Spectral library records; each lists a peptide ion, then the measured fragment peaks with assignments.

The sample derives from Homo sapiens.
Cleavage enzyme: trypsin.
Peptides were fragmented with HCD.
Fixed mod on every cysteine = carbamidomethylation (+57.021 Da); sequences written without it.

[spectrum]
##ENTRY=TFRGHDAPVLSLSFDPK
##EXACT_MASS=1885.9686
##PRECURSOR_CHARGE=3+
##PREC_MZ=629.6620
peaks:
	110.0711=0.14 <imm(H)>
	120.0805=0.35 <imm(F)>
	129.1018=0.18 <y1-H2O>
	136.0752=0.15
	137.1028=0.08
	137.1159=0.08
	147.1122=0.13 <y1>
	155.1262=0.09
	169.1328=0.42 <int. PV-CO>
	173.1276=0.08 <int. LS-CO>
	197.1276=0.16 <int. PV>
	200.1384=0.09
	201.1223=0.11 <int. LS>
	217.1359=0.20
	221.1277=0.07 <a2>
	226.1539=0.14 <y2-H2O>
	244.1644=1.00 <y2>
	245.1305=0.08
	270.1542=0.06
	300.1539=0.06 <b5^2>
	302.1516=0.15
	321.6757=0.06
	350.1320=0.08 <int. SFD>
	357.6677=0.42 <b6^2>
	373.2249=0.05
	379.2318=0.05
	384.1793=0.06 <b7-H2O^2>
	393.1860=0.51 <b7^2>
	441.7123=0.38 <b8^2>
	442.2419=0.11
	477.2491=0.14
	491.2463=0.17 <b9^2>
	509.2701=0.09
	550.2485=0.06
	558.2750=0.10
	561.3152=0.07
	582.2980=0.10 <b11-H2O^2>
	589.3097=0.29
	593.2908=0.11 <y5>
	599.3019=0.07 <b5>
	660.3841=0.09
	663.3301=0.06
	684.4246=0.15
	688.3775=0.13
	706.3741=0.06 <y6>
	709.8184=0.08
	714.3287=0.49 <b6>
	721.3395=0.10
	771.4108=0.05
	785.3650=0.55 <b7>
	789.4401=0.24
	793.4059=0.21 <y7>
	859.4511=0.06
	860.4792=0.38
	906.4891=0.21 <y8>
	952.4044=0.07
	953.4948=0.07 <a9>
	963.4672=0.05 <b9-H2O>
	981.4800=0.07 <b9>
	1005.5527=0.05 <y9>
	1016.5686=0.28
	1102.6052=0.06 <y10>
	1147.6082=0.05
	1166.5397=0.08
Estimated confidence: 0.99